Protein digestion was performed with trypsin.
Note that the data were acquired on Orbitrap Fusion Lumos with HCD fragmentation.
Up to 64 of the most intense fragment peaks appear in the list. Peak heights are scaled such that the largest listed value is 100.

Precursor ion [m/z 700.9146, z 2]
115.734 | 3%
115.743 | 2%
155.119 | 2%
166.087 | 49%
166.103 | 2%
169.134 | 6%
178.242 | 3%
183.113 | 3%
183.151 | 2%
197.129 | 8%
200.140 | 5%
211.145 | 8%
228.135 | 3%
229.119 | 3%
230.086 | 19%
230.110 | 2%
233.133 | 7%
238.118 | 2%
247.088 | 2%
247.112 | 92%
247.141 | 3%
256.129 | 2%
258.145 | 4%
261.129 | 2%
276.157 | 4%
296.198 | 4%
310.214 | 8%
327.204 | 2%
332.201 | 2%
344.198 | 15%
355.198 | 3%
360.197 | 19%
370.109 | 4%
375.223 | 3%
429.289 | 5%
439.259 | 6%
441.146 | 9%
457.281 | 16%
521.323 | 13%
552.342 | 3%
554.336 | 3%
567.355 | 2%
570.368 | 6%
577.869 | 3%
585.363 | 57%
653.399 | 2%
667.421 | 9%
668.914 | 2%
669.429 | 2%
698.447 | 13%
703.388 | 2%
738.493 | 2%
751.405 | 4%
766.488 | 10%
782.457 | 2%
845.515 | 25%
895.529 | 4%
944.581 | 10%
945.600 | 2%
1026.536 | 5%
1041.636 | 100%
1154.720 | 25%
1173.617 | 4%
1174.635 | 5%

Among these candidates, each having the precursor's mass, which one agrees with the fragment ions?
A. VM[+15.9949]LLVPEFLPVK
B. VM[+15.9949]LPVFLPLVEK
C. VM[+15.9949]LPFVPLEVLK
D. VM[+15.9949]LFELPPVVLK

B fits best.

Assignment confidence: 0.99
Ions assigned: 169.134 (int. PV-28); 183.113 (b2-64); 183.151 (int. LP-28); 197.129 (int. PV); 211.145 (int. LP); 229.119 (int. VE); 233.133 (int. M[+15.9949]L-28); 247.112 (b2); 258.145 (y2-18); 261.129 (int. M[+15.9949]L); 276.157 (y2); 296.198 (b3-64); 310.214 (int. LPV); 332.201 (a3); 344.198 (int. PVF); 360.197 (b3); 375.223 (y3); 439.259 (int. PLVE); 457.281 (int. LPVF); 521.323 (y9^2+); 554.336 (int. PVFLP); 567.355 (y5-18); 577.869 (y10^2+); 585.363 (y5); 667.421 (int. PVFLPL); 668.914 (precursor-64^2+); 698.447 (y6); 703.388 (b6); 845.515 (y7); 944.581 (y8); 1041.636 (y9); 1154.720 (y10)